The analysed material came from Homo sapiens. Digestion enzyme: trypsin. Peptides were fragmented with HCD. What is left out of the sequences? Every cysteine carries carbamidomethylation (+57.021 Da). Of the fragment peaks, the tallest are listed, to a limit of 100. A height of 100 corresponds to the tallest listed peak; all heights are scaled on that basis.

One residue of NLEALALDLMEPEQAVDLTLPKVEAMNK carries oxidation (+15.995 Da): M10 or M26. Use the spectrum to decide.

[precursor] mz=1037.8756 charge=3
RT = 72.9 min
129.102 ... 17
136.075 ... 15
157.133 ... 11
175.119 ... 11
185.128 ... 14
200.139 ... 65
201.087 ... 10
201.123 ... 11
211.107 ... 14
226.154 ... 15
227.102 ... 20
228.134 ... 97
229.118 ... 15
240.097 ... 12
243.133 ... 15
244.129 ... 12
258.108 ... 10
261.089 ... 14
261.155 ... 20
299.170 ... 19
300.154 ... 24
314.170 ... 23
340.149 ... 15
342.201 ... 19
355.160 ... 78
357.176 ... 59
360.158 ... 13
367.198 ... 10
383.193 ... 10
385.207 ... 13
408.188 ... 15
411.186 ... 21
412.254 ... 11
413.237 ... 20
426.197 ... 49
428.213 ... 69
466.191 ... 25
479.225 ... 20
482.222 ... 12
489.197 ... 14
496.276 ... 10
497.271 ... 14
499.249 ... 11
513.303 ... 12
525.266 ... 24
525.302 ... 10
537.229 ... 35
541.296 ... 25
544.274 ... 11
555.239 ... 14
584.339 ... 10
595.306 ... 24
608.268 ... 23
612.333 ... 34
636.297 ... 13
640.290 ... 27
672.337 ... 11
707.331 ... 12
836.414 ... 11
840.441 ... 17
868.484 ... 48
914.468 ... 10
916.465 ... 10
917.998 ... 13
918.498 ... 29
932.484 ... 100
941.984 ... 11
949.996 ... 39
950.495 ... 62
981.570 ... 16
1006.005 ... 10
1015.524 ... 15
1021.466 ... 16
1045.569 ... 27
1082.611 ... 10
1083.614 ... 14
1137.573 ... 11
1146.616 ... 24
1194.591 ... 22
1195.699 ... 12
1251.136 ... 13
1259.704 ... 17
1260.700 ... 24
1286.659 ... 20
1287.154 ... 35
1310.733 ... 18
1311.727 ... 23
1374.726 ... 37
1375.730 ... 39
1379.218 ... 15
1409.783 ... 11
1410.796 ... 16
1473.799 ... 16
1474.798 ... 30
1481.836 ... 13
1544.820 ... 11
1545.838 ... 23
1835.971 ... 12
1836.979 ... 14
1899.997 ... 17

y8 at 932.484, y17^2 at 949.996 and y12 at 1374.726 will fit M26 but will not fit M10. Position of the modification: M26. Written out: NLEALALDLMEPEQAVDLTLPKVEAM[+15.9949]NK.

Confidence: 0.99
Assigned peaks: y8 (932.484); b2 (228.134); int. PEQ (355.160); b4 (428.213); a2 (200.139); y17^2+i (950.495); b3 (357.176); int. PEQA (426.197); y8-CH4SO (868.484); y12+i (1375.730); y17^2 (949.996); y12 (1374.726); b6 (612.333); int. PEQAVD (640.290); y9 (1045.569); b5 (541.296); int. ALD (300.154); int. PEQAV (525.266); y10 (1146.616); y11+i (1260.700); b6-NH3 (595.306); int. LEA (314.170); y12-CH4SO+i (1311.727); y5 (608.268); b4-NH3 (411.186); y2 (261.155); int. LALD (413.237); y4 (479.225); int. QAV (299.170); int. LDL (342.201); y12-CH4SO (1310.733); b8 (840.441); y11 (1259.704); y1-H2O (129.102); y13 (1473.799); y9-CH4SO (981.570); b3-NH3 (340.149); y3 (408.188); b2-NH3 (211.107); int. DLME (489.197); int. EALA (385.207); y17-CH4SO^2 (917.998); int. DLM (360.158); y6 (707.331); a5 (513.303); y11-CH4SO (1195.699); y2-NH3 (244.129); y14 (1544.820); int. PKVEAM[+15.9949] (672.337); y5-CH4SO (544.274); y18-NH3^2 (1006.005); a6 (584.339); y8-H2O (914.468); y10-CH4SO (1082.611); int. PKVEA (525.302)